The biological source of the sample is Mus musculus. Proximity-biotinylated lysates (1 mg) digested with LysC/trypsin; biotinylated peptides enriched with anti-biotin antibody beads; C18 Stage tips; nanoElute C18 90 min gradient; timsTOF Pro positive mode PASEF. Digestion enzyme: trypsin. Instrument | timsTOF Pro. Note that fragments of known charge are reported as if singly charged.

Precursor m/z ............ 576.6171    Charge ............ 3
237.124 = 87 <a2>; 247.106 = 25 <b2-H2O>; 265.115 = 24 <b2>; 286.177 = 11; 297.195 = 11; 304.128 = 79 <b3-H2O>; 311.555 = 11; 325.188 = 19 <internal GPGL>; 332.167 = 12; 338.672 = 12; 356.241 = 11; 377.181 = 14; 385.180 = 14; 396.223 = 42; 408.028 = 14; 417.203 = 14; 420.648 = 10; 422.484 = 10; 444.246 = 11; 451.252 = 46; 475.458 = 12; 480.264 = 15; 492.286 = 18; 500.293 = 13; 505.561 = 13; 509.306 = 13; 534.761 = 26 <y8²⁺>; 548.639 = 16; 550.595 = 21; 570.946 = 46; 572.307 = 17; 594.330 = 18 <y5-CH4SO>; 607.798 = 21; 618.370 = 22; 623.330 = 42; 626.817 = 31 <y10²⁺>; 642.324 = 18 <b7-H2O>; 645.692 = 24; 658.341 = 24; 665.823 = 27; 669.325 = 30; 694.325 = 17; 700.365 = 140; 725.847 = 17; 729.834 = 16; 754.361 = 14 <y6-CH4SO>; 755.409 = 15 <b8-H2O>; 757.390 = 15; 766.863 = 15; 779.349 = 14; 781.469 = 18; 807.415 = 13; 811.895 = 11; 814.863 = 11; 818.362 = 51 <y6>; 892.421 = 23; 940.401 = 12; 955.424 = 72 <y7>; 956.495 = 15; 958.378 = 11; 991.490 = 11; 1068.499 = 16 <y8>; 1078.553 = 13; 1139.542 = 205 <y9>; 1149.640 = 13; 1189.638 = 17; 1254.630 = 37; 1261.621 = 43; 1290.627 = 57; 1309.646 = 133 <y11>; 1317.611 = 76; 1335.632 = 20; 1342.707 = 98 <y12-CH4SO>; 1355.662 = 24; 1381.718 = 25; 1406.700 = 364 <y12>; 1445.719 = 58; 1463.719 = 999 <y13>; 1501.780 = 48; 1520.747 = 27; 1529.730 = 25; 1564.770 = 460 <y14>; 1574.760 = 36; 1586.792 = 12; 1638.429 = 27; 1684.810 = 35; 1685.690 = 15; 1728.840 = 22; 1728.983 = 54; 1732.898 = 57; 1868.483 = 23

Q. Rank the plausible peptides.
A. YTGPGLAIHC[Carbamidomethyl]M[Oxidation]QVHK (prob. 0.99)

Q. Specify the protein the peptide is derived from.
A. BUB3-interacting and GLEBS motif-containing protein ZNF207 (Znf207, Q9JMD0), residues 45 to 59; the same sequence is also encoded elsewhere (other genes: 1).